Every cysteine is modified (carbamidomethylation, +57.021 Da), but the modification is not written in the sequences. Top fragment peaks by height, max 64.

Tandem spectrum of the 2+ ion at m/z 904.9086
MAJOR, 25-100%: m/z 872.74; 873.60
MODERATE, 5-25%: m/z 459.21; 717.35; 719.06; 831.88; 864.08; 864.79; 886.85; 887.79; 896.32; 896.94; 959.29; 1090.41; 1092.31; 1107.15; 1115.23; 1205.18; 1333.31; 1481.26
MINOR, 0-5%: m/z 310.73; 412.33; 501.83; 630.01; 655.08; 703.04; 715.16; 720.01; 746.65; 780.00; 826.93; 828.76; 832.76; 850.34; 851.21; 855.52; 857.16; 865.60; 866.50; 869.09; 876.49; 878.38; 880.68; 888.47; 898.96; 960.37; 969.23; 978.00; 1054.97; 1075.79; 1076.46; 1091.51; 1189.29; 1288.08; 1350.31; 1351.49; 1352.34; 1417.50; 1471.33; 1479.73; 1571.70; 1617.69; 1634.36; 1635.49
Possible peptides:
* KAEM(+15.99)QDMQNSGNGQVR, 0.99
Chemical formula: C69H117N25O28S2; Error: +4.7 ppm; Explained intensity: 20%; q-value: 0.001; Protein match: Large ribosomal subunit assembly factor BipA (bipA, A0A2T5IRC9); Protein positions: 427-442; Organism: Trichococcus patagoniensis; Observed mass: 1807.803 Da; Order not fixed by the main ion series: K1-D6, Q8-N9, G11-N12, G13-V15
What each peak is: 459.21 (y4+); 630.01 (y6+); 717.35 (y7+); 959.29 (y9+); 1090.41 (y10+); 719.06 (b6+); 850.34 (b7+); 1092.31 (b9+); 1350.31 (b12+); 1634.36 (b15+); 831.88 (y15-H2O++); 720.01 (b6+ 13C); 1091.51 (y10+ 13C); 1351.49 (b12+ 13C); 1635.49 (b15+ 13C)

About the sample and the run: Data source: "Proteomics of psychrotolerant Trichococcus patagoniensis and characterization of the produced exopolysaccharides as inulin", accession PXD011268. Sample organism: Trichococcus patagoniensis. Experimental condition: strain: DSM 18806T; material: cells; treatment: growth at 0 °C; extract: French press lysate, in-gel tryptic digest; fraction: gel slice a. Digestion enzyme: trypsin. The peptide ions were fragmented by CID; the mass spectrometer was LTQ Orbitrap. MS2 resolution: low (0.5 m/z tolerance).